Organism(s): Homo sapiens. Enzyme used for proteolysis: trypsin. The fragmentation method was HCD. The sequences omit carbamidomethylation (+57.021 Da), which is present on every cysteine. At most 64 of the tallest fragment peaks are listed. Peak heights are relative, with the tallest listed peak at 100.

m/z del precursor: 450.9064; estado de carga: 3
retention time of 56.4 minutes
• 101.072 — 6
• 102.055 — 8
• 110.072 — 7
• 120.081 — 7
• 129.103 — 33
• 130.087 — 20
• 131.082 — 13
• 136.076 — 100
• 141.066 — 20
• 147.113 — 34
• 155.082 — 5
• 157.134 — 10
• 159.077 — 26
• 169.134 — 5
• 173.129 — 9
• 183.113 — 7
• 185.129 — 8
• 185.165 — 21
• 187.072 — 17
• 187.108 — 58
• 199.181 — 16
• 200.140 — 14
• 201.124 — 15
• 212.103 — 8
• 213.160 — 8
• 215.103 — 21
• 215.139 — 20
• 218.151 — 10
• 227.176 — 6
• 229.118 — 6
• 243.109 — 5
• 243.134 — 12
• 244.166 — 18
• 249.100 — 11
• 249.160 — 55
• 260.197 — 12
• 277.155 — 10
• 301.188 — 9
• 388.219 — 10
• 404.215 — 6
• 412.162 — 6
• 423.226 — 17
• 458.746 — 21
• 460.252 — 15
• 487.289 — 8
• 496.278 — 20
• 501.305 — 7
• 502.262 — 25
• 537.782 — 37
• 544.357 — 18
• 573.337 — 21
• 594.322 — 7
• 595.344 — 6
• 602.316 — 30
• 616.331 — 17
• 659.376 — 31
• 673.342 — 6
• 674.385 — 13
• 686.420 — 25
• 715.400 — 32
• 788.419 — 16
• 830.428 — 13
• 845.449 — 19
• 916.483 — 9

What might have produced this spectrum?
* YLASAGEDQRLK 99%

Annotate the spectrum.
- y1, 147.113
- y2, 260.197
- y4, 544.357
- y5, 659.376
- y6, 788.419
- y7, 845.449
- y7++, 423.226
- y8, 916.483
- y8++, 458.746
- y9++, 502.262
- y10++, 537.782
- y11++, 594.322
- b2, 277.155
- y1-H2O, 129.103
- y1-NH3, 130.087
- y3-NH3++, 200.140
- a2, 249.160
- int AS-CO, 131.082
- int AS-H2O, 141.066
- int LA-CO, 157.134
- int AS, 159.077
- int LA, 185.129
- int GE, 187.072
- imm. Q, 101.072
- imm. E, 102.055
- imm. Y, 136.076

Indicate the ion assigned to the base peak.
m/z: 136.076 | Ion: imm. Y | Description: the immonium ion of tyrosine

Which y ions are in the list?
y1, y2, y4, y5, y6, y7, y8, y9, y10 and y11.